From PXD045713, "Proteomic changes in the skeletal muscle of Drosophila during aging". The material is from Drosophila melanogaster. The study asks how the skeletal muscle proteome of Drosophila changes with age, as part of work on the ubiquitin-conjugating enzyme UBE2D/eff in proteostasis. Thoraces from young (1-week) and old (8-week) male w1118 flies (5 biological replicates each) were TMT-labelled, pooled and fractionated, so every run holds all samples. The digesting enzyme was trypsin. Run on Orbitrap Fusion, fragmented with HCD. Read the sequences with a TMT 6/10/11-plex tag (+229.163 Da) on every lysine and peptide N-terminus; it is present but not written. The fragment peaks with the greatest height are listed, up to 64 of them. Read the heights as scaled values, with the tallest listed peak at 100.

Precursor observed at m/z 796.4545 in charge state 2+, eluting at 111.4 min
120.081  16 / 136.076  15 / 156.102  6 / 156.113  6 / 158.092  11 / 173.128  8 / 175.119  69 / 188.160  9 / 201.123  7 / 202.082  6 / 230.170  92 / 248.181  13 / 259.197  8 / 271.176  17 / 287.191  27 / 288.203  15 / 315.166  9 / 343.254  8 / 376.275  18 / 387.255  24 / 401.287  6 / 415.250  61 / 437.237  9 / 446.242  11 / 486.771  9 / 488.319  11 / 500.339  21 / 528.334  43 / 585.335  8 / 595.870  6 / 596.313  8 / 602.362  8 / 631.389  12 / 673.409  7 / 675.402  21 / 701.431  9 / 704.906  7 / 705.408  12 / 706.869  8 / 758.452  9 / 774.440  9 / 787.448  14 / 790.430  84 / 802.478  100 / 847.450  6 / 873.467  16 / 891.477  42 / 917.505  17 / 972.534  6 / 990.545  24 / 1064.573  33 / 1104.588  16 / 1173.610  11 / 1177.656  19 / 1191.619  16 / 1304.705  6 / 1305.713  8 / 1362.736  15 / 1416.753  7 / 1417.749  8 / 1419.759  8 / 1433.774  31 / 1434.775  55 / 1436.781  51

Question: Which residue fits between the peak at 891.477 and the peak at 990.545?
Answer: The match is valine (V): gap 99.068, residue mass 99.068.

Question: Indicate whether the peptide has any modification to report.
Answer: No, there is none to report.

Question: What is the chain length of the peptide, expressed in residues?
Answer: 12 residues.

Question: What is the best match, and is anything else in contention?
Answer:
1. GQIFDTVNSLLR (99%)

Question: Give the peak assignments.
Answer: 120.081 (imm F), 158.092 (y(1)-NH3), 173.128 (int TV-CO), 175.119 (y(1)), 201.123 (int TV), 202.082 (int NS), 230.170 (tag ion), 259.197 (a(1)), 271.176 (y(2)-NH3), 287.191 (b(1)), 288.203 (y(2)), 315.166 (int TVN), 387.255 (a(2)), 401.287 (y(3)), 415.250 (b(2)), 488.319 (y(4)), 500.339 (a(3)), 528.334 (b(3)), 585.335 (y(5)-NH3), 602.362 (y(5)), 675.402 (b(4)), 701.431 (y(6)), 787.448 (precursor-H2O^2), 790.430 (b(5)), 802.478 (y(7)), 873.467 (b(6)-H2O), 891.477 (b(6)), 917.505 (y(8)), 972.534 (b(7)-H2O), 990.545 (b(7)), 1064.573 (y(9)), 1104.588 (b(8)), 1173.610 (b(9)-H2O), 1177.656 (y(10)), 1191.619 (b(9)), 1304.705 (b(10)), 1305.713 (y(11))

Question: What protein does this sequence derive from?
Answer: Transcription elongation factor SPT6 (Spt6, Q9W420), residues 1507 to 1518.